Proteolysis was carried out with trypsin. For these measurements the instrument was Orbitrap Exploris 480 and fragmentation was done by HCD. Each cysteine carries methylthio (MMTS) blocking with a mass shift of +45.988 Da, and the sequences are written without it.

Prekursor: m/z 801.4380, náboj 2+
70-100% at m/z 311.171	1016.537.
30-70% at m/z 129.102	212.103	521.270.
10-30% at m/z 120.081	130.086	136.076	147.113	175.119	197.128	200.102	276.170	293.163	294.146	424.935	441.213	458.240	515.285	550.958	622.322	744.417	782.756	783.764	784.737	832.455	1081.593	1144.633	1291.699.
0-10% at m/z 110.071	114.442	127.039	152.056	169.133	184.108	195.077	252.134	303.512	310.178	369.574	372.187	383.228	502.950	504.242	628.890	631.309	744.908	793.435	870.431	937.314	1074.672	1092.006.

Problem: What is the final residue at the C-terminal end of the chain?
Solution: K, lysine.

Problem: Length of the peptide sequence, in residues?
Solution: 14 residues in total.

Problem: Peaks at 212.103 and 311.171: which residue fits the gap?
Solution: Subtraction gives 99.068, which matches the residue mass of valine (V) (99.068).

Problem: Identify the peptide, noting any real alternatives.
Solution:
- NPVFKPSPITPNYK: confident, 99%

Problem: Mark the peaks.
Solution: immonium F 120.08 | y1-H2O 129.10 | y1-NH3 130.09 | immonium Y 136.08 | y1 147.11 | int. PV-CO 169.13 | a2 184.11 | b2-NH3 195.08 | int. PV 197.13 | b2 212.10 | int. FK 276.17 | b3-H2O 293.16 | b3-NH3 294.15 | y2 310.18 | b3 311.17 | b4-NH3 441.21 | b4 458.24 | y4-NH3 504.24 | y4 521.27 | y5 622.32 | y13++ 744.42 | y7 832.46 | y9 1016.54 | b10 1081.59 | y10 1144.63 | y11 1291.70

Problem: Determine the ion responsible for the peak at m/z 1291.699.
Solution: At m/z 1291.699 the ion is y11, which denotes the last 11 residues (FKPSPITPNYK), charge 1+.

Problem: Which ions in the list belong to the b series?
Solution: b2, b3, b4 and b10.

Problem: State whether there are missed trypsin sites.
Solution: Zero.

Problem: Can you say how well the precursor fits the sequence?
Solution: Compared with the calculated m/z (801.4379), the error amounts to +0.1 ppm.